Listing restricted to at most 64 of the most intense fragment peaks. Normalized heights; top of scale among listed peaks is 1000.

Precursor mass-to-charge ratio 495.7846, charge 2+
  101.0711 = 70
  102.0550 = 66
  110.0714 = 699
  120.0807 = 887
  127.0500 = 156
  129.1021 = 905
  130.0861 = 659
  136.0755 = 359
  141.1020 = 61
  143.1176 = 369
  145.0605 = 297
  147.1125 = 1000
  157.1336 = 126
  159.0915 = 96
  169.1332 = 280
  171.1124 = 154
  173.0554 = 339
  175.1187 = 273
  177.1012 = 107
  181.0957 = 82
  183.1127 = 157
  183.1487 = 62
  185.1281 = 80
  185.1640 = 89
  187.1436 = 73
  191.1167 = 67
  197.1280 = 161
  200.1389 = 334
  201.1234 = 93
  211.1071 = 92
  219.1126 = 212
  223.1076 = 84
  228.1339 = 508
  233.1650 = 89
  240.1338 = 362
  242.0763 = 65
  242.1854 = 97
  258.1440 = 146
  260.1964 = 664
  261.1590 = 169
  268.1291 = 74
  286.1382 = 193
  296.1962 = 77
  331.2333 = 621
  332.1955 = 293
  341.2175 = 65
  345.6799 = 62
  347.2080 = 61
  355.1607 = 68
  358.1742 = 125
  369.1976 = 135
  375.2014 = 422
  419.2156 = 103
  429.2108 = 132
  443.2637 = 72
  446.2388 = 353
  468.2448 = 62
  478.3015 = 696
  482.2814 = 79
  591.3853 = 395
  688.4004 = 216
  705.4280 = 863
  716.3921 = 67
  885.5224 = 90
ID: DGLNLFALK - 99%
Modifications: none | Precursor mass error: +0.1 ppm | Bonds covered: 7 of 8 | Neutral mass: 989.555 Da | Termini: one end was not made by the enzyme
Peak annotations:
immonium F 120.0807
y1-H2O 129.1021
y1-NH3 130.0861
int. GL-CO 143.1176
a2 145.0605
y1 147.1125
int. AL-CO 157.1336
int. GL 171.1124
b2 173.0554
int. AL 185.1281
int. FA-CO 191.1167
int. LN-CO 200.1389
int. FA 219.1126
int. LN 228.1339
int. LF-CO 233.1650
y2-H2O 242.1854
a3 258.1440
y2 260.1964
int. LF 261.1590
b3-H2O 268.1291
b3 286.1382
y5++ 296.1962
y3 331.2333
int. LFA 332.1955
int. LNL 341.2175
int. NLF 375.2014
int. NLFA 446.2388
y4 478.3015
y5 591.3853
y6-NH3 688.4004
y6 705.4280

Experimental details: Sample: Drosophila melanogaster. Proteins were subjected to digestion with trypsin. Fragmentation by HCD; spectra measured on Q Exactive.